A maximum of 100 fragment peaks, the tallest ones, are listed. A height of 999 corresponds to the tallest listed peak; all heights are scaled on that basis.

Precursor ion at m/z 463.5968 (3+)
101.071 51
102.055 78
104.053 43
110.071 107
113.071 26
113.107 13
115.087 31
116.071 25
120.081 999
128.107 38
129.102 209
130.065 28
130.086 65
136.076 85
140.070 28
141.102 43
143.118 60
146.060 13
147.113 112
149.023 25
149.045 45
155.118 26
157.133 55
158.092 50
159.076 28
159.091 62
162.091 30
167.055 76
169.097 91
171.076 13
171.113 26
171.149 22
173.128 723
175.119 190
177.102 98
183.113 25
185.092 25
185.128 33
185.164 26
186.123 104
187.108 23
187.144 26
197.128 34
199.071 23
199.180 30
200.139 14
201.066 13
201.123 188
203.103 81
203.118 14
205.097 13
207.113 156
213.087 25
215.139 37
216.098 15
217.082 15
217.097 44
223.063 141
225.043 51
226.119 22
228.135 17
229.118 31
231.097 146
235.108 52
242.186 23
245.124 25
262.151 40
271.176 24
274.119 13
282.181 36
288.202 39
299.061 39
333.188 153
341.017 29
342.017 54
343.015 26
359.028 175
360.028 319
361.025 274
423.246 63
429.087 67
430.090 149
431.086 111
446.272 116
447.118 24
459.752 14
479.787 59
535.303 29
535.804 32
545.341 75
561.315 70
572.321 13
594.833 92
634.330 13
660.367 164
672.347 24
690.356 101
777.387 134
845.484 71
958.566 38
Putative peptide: SLTEIK[+57.0215]DVLASR
Probability correct: 90%
Other contenders: n/a
Modifications: carbamidomethylation on K6
Formula: C59H105N17O21
Calculated monoisotopic mass: 1387.7671 Da
Error: +1.1 ppm
Bonds covered: 9 of 11
From protein: DNA-directed RNA polymerase subunit alpha (rpoA, B6EPU9)
Organism: Aliivibrio salmonicida
Ions assigned: y1 (175.119), y2 (262.151), y3 (333.188), y4 (446.272), y5 (545.341), y6 (660.367), y7 (845.484), y7 2+ (423.246), y8 (958.566), y8 2+ (479.787), y10 2+ (594.833), b2 (201.123), y1-NH3 (158.092), y2-NH3 (245.124), y9-H2O 2+ (535.303), b2-H2O (183.113), a2 (173.128), immonium E (102.055), y9-H2O 2+ isotope (535.804)

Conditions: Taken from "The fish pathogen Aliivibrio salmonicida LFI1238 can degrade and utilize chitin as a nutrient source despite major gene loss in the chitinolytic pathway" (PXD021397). Biological source: Aliivibrio salmonicida LFI1238. Experimental condition: strain: LFI1238; medium: minimal medium with 1% beta-chitin as sole carbon source; time: mid-exponential phase. Peptides were generated by digestion with trypsin. Acquired on Q Exactive with HCD.